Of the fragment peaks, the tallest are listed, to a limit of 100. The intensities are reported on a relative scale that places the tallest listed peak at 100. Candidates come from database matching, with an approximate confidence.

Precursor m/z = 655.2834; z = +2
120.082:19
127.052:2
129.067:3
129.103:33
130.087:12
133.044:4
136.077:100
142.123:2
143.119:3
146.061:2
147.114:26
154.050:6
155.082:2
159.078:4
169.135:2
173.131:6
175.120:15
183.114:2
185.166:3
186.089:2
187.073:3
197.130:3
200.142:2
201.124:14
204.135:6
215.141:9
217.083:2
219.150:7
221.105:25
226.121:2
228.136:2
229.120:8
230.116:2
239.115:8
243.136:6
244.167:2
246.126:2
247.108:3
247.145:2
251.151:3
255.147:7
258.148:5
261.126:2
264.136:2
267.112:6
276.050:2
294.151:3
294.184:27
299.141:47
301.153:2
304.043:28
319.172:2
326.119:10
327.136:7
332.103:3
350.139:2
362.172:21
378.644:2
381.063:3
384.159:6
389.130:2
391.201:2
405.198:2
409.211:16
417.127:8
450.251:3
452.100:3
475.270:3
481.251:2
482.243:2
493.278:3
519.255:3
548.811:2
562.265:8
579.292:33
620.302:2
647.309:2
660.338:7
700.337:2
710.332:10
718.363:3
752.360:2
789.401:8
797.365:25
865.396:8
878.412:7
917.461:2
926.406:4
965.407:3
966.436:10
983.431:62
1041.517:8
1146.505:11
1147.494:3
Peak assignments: 175.120 (y1), 319.172 (y3), 482.243 (y4), 579.292 (y5), 710.332 (y6), 797.365 (y7), 926.406 (y8), 983.431 (y9), 1146.505 (y10), 327.136 (b2), 384.159 (b3), 562.265 (y5-NH3), 299.141 (a2), 159.078 (GE-CO internal), 187.073 (GE internal), 217.083 (ES internal), 261.126 (PY internal), 350.139 (YGE internal), 136.077 (imm Y)
Sequences that fit:
1. YYGESMPYGSR, probability 99%
Formula: C58H80N14O19S; Bond coverage: 9 of 10; Precursor neutral mass: 1308.552 Da

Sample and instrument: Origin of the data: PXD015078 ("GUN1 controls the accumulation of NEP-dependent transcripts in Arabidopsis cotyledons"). The biological source of the sample is Arabidopsis thaliana. Experimental condition: strain: Col-0; genotype: wild type; material: seedlings (cotyledons); treatment: lincomycin; time: 6 days after sowing; extract: soluble protein fraction. Digestion: trypsin. The data come from Q Exactive.